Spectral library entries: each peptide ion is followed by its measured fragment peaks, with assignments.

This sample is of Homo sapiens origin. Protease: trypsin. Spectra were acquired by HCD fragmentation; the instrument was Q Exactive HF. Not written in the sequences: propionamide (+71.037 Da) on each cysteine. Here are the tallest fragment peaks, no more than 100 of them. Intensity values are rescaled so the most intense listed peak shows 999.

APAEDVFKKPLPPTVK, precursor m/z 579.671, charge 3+
[120.081, 353] "F immonium"
[129.102, 999] "y1-H2O"
[130.087, 248] "y1-NH3"
[136.076, 488]
[141.102, 493] "a2"
[143.118, 112]
[147.113, 399] "y1"
[157.134, 105]
[159.113, 108]
[169.097, 323] "b2"
[173.129, 92]
[175.119, 352]
[183.150, 140]
[187.108, 115]
[195.089, 151]
[199.108, 79]
[200.139, 120]
[201.123, 102]
[204.135, 118]
[211.145, 79]
[215.139, 158]
[226.082, 111]
[226.119, 111]
[227.103, 114]
[233.129, 236]
[240.135, 82] "b3"
[243.134, 72]
[244.166, 201]
[245.127, 75]
[246.182, 131] "y2"
[258.146, 83]
[261.124, 114]
[266.125, 112]
[272.174, 81]
[276.175, 118]
[288.203, 112]
[298.140, 115] "internal PAE"
[316.114, 95] "internal AED"
[335.193, 118]
[376.240, 88] "y7 2+"
[387.188, 72]
[390.163, 74]
[413.167, 163] "internal PAED"
[415.185, 87] "internal AEDV"
[432.257, 160]
[440.285, 103] "y8 2+"
[444.284, 73] "y4"
[458.251, 149]
[502.252, 300]
[512.246, 174]
[513.787, 155]
[517.932, 428]
[523.327, 115] "y5-H2O"
[541.336, 748] "y5"
[543.282, 96]
[547.328, 102]
[547.798, 85]
[549.308, 81]
[555.992, 490] "y15 3+"
[560.318, 166]
[561.312, 159]
[567.857, 86]
[568.102, 117]
[570.799, 120]
[637.291, 79]
[662.346, 81]
[663.839, 191]
[670.391, 94]
[671.346, 94]
[684.917, 81] "y12 2+"
[686.375, 84]
[690.380, 341]
[719.357, 180]
[727.866, 113]
[736.365, 82]
[743.373, 78]
[746.428, 84]
[747.408, 132]
[749.441, 174] "y13 2+"
[751.473, 692] "y7"
[754.378, 234]
[770.410, 160]
[772.417, 76]
[784.957, 541] "y14 2+"
[787.402, 82]
[797.413, 92]
[816.426, 73]
[818.437, 148]
[833.484, 138] "y15 2+"
[833.985, 159] "y15 2+ isotope"
[856.453, 79]
[878.513, 87]
[879.566, 133] "y8"
[899.459, 196]
[910.499, 114]
[914.450, 101]
[915.473, 129]
[1026.562, 143]
[1044.509, 77]
[1062.526, 153]
Est. probability: 99%

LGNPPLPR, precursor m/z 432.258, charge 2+
[60.045, 20]
[69.071, 17]
[70.029, 20]
[70.066, 271] "P immonium"
[72.081, 292]
[74.061, 83]
[84.045, 56]
[84.081, 162]
[86.097, 999] "L/I immonium"
[87.056, 156] "N immonium"
[88.040, 31]
[98.985, 28]
[101.071, 42]
[102.055, 52]
[104.017, 61]
[110.072, 84]
[112.088, 20] "R-NH3 immonium"
[120.081, 151]
[127.087, 22]
[129.102, 269]
[130.065, 25]
[130.087, 55]
[131.081, 17]
[136.076, 93]
[137.009, 32]
[141.102, 14]
[143.118, 82] "a2"
[147.059, 13]
[147.113, 109]
[155.081, 21]
[155.118, 17]
[157.133, 24]
[158.093, 15] "y1-NH3"
[159.076, 21]
[159.092, 22]
[170.061, 18]
[171.113, 88] "b2"
[173.129, 16]
[175.119, 117] "y1"
[177.103, 17]
[183.113, 15]
[183.150, 19]
[184.108, 18] "internal NP-CO"
[185.129, 15]
[185.165, 32]
[187.109, 23]
[187.145, 18]
[199.180, 24]
[201.123, 63]
[205.468, 15]
[212.103, 42] "internal NP"
[212.138, 21]
[213.088, 15]
[215.140, 20]
[218.151, 20]
[219.116, 25]
[230.114, 27]
[232.077, 13]
[240.136, 16]
[241.658, 35] "y4 2+"
[242.151, 22]
[246.127, 28]
[246.157, 22]
[251.151, 14]
[254.160, 17] "y2-H2O"
[255.146, 18] "y2-NH3"
[260.197, 26]
[272.173, 46] "y2"
[275.172, 15]
[276.168, 15]
[285.157, 63] "b3"
[290.184, 270] "y5 2+"
[303.215, 13]
[310.175, 16]
[319.113, 14]
[330.180, 117]
[343.206, 48]
[353.230, 22]
[359.242, 17]
[362.028, 24]
[362.186, 14]
[368.191, 14]
[387.172, 20]
[393.218, 14]
[400.236, 25]
[423.253, 25] "parent-H2O 2+"
[426.220, 14]
[476.277, 14]
[482.311, 206] "y4"
[537.288, 17]
[562.337, 14] "y5-NH3"
[579.362, 270] "y5"
[597.299, 109]
[617.351, 16]
[634.324, 19]
[693.400, 18] "y6"
[710.385, 41]
[742.394, 21]
[750.426, 57] "y7"
[761.395, 22]
Est. probability: 99%

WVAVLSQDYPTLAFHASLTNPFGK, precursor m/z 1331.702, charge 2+
[214.155, 70]
[242.150, 115]
[258.161, 225] "a2"
[270.181, 80] "internal VAV"
[272.170, 66]
[286.155, 292] "b2"
[343.200, 100]
[357.193, 582] "b3"
[395.204, 331]
[428.264, 158] "a4"
[444.208, 82] "internal LSQD"
[448.257, 380] "y4"
[456.261, 225] "b4"
[470.277, 121]
[541.348, 64] "a5"
[562.302, 112] "y5"
[569.347, 93] "b5"
[577.330, 68]
[663.346, 115] "y6"
[863.463, 150] "y8"
[882.955, 78]
[899.459, 100] "b8"
[934.499, 183] "y9"
[951.495, 82]
[965.458, 75]
[1048.016, 127]
[1052.536, 95]
[1053.542, 103] "y10-H2O"
[1062.529, 75] "b9"
[1071.556, 201] "y10"
[1073.548, 64]
[1104.570, 115]
[1105.058, 69]
[1123.581, 79]
[1153.608, 117] "y21 2+"
[1154.088, 79]
[1154.609, 122]
[1160.609, 105]
[1161.089, 488]
[1167.559, 73]
[1189.613, 199]
[1202.605, 68]
[1210.613, 313]
[1211.613, 506]
[1212.100, 145]
[1218.632, 157] "y11"
[1219.634, 190] "y11 isotope"
[1220.621, 72]
[1240.599, 88]
[1241.609, 89]
[1247.134, 84]
[1268.702, 78]
[1289.668, 195] "y12"
[1290.663, 246] "y12 isotope"
[1291.584, 241]
[1309.683, 223]
[1310.167, 140]
[1310.662, 391]
[1314.642, 151]
[1316.647, 72]
[1317.641, 95]
[1323.156, 412]
[1324.614, 79]
[1353.676, 83]
[1354.688, 102]
[1372.681, 210]
[1403.753, 72]
[1422.772, 144]
[1452.754, 83]
[1453.756, 131]
[1504.784, 76]
[1559.812, 86]
[1560.827, 130]
[1583.829, 93] "y15-NH3"
[1584.814, 123]
[1600.855, 575] "y15"
[1601.854, 999] "y15 isotope"
[1647.810, 79]
[1674.854, 84]
[1763.950, 206]
[1764.918, 436]
[1787.940, 73]
[1878.972, 143]
[1879.949, 326]
[1960.009, 153]
[1960.975, 83]
[1990.984, 157]
[2007.995, 141]
[2077.986, 84]
[2094.049, 135] "y19"
[2095.038, 511]
[2097.032, 71]
[2207.108, 80] "y20"
[2208.123, 331]
[2209.074, 192]
[2216.129, 190]
[2217.070, 112]
[2269.086, 207]
[2270.049, 212]
[2321.164, 163]
Est. probability: 90%